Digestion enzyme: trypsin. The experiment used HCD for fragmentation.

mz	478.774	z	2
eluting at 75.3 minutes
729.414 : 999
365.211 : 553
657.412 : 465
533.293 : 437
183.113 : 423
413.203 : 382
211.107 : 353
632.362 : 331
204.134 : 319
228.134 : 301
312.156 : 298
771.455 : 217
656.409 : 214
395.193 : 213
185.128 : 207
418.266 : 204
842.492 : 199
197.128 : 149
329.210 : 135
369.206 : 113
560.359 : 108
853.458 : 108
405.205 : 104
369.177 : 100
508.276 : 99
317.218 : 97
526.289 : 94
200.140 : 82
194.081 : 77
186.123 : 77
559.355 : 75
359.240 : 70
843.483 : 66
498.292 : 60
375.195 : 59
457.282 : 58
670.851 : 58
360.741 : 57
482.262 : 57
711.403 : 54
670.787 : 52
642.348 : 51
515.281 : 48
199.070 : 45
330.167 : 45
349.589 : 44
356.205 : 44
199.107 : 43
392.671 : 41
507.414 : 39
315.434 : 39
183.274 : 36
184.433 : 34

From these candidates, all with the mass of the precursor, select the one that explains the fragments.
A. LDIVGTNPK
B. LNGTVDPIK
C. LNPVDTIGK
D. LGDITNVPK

C
Looking at matched b and y ions, we get 1 for A, 3 for B, 8 for C and 1 for D.

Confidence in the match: secure
Explained peaks:
y7 729.414
y7^2 365.211
y5 533.293
PVDT internal 413.203
b2-NH3 211.107
y6 632.362
y2 204.134
b2 228.134
PVD internal 312.156
y4 418.266
PV internal 197.128
y3 317.218
PVDTI internal 526.289
a2 200.140
y2-H2O 186.123
y7-H2O 711.403
y5-H2O 515.281
DTI internal 330.167
y7-H2O^2 356.205